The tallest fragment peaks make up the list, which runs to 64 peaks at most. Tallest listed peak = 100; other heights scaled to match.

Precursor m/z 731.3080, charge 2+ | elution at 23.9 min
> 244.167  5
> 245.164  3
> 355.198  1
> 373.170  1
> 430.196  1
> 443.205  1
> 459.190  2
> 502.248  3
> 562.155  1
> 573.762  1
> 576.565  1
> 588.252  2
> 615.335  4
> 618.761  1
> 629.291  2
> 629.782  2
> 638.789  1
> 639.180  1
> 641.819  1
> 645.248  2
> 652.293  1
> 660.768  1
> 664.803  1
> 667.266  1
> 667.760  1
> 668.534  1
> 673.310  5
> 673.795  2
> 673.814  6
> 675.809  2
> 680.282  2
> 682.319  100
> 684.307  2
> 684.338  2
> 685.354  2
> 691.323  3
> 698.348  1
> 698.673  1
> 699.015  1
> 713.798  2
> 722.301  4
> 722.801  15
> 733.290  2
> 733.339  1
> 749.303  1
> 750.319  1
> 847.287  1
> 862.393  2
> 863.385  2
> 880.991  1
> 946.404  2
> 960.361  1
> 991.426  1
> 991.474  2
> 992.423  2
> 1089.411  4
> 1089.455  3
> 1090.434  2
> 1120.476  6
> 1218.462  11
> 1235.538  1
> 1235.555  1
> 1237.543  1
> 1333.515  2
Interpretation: KDEGSYS(+79.97)LEEPK
Conf.: 0.75
Competing matches: KDEGS(+79.97)YSLEEPK, 0.25
Same sequence; the site is what is uncertain.
Protein match: Syndecan-1 (SDC1, P18827)
Residues: 281-292
Organism: Homo sapiens
Assignments (top candidate):
244.167 → y2
502.248 → y4
615.335 → y5
1089.455 → y9
1333.515 → y11
667.266 → y11++
373.170 → b3
430.196 → b4
680.282 → b6
847.287 → b7
960.361 → b8
1089.411 → b9
1218.462 → b10
355.198 → y3-H2O
991.474 → y9-H3PO4
1235.538 → y11-H3PO4
749.303 → b7-H3PO4
862.393 → b8-H3PO4
991.426 → b9-H3PO4
1120.476 → b10-H3PO4
652.293 → a6
682.319 → prec-H3PO4++
722.301 → prec-H2O++
722.801 → prec-NH3++

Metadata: This one is from Homo sapiens. The proteins had been digested by trypsin. Acquired on autoflex.